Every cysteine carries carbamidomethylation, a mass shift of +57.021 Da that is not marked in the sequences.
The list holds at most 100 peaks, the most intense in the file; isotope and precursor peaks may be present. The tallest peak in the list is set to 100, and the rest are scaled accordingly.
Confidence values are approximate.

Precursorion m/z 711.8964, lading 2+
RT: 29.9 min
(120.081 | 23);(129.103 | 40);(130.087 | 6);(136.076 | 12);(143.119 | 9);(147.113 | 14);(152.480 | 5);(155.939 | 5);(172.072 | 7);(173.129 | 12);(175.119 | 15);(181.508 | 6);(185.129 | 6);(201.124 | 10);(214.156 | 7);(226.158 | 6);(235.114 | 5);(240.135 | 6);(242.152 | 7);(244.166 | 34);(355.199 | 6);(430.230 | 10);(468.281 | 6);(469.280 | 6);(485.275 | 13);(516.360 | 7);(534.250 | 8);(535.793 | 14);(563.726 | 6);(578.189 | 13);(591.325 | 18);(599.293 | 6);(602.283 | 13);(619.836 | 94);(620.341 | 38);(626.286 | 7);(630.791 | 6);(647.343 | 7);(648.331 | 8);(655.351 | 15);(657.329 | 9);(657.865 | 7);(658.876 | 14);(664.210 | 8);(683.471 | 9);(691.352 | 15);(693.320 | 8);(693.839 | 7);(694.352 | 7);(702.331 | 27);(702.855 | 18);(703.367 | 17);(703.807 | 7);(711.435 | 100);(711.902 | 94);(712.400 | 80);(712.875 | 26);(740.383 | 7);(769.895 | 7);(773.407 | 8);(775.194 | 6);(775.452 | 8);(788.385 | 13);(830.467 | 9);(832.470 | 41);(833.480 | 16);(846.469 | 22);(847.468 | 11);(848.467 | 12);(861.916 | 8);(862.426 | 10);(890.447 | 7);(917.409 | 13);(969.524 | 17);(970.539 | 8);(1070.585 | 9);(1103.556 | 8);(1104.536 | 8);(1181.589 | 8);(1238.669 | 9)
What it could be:
* LAPATHGALPAFTR (prob. 0.99)
Calculated mass: 1421.7779 Da
Precursor mass error: +0.2 ppm
Share of listed intensity explained: 42%
Neutral mass: 1421.778 Da
Explained peaks: 619.84 (y12++), 711.90 (prec++), 712.40 (prec++ M+1), 832.47 (b9), 620.34 (y12++ M+1), 120.08 (Imm-F), 591.33 (b6), 969.52 (y9), 833.48 (b9 M+1), 175.12 (y1), 655.35 (y13++), 535.79 (y10++), 485.28 (y9++), 1238.67 (y12), 1070.59 (y10), 775.45 (y7), 242.15 (internal GAL), 240.14 (internal APA), 185.13 (b2)

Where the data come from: Digestion of the proteins employed trypsin. Precursors were fragmented using HCD; instrument: LTQ Orbitrap Elite.